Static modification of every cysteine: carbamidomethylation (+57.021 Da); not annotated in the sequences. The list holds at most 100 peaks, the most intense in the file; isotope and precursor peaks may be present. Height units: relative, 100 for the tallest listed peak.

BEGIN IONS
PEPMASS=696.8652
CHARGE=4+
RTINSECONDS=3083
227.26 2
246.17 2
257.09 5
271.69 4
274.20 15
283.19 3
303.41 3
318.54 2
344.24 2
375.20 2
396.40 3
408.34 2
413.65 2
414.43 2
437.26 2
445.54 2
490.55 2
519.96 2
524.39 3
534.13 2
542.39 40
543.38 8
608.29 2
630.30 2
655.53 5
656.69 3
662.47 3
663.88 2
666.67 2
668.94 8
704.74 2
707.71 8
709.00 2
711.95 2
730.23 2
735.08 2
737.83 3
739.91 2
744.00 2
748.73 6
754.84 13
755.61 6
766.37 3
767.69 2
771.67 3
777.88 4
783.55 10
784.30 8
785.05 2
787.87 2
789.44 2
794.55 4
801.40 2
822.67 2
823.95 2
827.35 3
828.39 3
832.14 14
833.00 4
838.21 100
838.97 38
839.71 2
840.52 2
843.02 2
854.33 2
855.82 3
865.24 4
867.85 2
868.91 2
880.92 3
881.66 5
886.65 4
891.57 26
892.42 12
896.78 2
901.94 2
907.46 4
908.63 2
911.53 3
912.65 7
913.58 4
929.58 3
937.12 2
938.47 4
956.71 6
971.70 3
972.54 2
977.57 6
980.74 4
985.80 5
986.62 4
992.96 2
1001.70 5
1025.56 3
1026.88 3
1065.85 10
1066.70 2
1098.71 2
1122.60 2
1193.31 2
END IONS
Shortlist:
* LCYSPDHEKLKPQYLEQLPGQLK: 99%
Modified residues: only the fixed ones
Precursor mass error: +0.0 ppm
Explained intensity: 48%
Neutral mass: 2783.432 Da
Explained peaks: 274.20 -> b2+, 437.26 -> b3+, 542.39 -> y5+, 543.38 -> y5+ isotope, 655.53 -> y6+, 754.84 -> y19+++, 771.67 -> y13++, 783.55 -> y7+, 832.14 -> y21-H2O+++ or y21-NH3+++, 838.21 -> y21+++, 891.57 -> y22+++ or y15++, 912.65 -> y8+, 913.58 -> y8+ isotope, 956.71 -> y16++, 1001.70 -> b16++, 1065.85 -> b17++

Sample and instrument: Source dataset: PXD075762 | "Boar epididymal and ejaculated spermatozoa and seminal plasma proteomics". The sample derives from Sus scrofa domesticus. Conditions of this sample: strain: Pietrain; material: epididymal spermatozoa; health: mature fertile; fraction: gel band 14; extract: SDS extraction, SDS-PAGE in-gel tryptic digest. Proteins were subjected to digestion with trypsin. MS2 spectra: CID, acquired on LTQ Orbitrap Velos. MS2 resolution: low (0.5 m/z tolerance).